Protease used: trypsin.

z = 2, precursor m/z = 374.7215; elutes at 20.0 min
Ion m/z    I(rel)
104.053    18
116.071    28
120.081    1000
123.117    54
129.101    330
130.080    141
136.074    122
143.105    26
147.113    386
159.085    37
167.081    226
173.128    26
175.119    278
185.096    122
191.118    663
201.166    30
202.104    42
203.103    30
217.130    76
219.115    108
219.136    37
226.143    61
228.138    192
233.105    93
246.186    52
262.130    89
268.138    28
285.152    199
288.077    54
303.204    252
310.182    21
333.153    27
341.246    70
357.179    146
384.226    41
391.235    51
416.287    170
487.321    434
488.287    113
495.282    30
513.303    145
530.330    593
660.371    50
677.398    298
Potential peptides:
- AFGGGVLK | 90%
Molecular formula: C35H57N9O9
Calculated mass: 747.4279 Da
Precursor error: +0.7 ppm
Share of listed intensity explained: 54%
Cleavages seen: 4 of 7
Fragment ions:
120.081,immonium F
191.118,a2
530.330,y6
147.113,y1
129.101,y1-H2O
677.398,y7
416.287,y4
513.303,y6-NH3
219.115,b2
660.371,y7-NH3
333.153,b4